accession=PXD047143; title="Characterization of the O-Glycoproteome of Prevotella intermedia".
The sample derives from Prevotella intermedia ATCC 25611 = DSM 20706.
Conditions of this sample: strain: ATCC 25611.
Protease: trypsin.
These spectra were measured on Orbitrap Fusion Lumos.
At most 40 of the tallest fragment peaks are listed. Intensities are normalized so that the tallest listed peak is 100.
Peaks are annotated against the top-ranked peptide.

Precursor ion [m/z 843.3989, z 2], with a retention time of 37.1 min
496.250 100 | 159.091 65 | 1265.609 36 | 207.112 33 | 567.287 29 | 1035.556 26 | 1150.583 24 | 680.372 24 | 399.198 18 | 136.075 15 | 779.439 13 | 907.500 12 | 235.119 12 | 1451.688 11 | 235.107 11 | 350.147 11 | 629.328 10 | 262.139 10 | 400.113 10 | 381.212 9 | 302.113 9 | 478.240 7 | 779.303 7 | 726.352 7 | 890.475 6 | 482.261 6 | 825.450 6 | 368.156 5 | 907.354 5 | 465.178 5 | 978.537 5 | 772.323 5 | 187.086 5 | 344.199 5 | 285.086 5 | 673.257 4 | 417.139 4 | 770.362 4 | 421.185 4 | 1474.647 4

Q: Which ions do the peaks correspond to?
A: y2+ at 262.139, y3+ at 399.198, y4+ at 496.250, y5+ at 567.287, y6+ at 680.372, y7+ at 779.439, y8+ at 907.500, y9+ at 978.537, y10+ at 1035.556, y11+ at 1150.583, y12+ at 1265.609, y13+ at 1451.688, y13++ at 726.352, b2+ at 235.107, b3+ at 421.185, b7+ at 779.303, b8+ at 907.354, y4-H2O+ at 478.240, y8-NH3+ at 890.475, a2+ at 207.112, int. PH at 235.119, int. WD at 302.113, int. YW at 350.147, int. WDD at 417.139, int. YWD at 465.178, immonium Y at 136.075, immonium W at 159.091

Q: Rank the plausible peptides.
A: AYWDDGAQVLAPHDK (prob. 99%)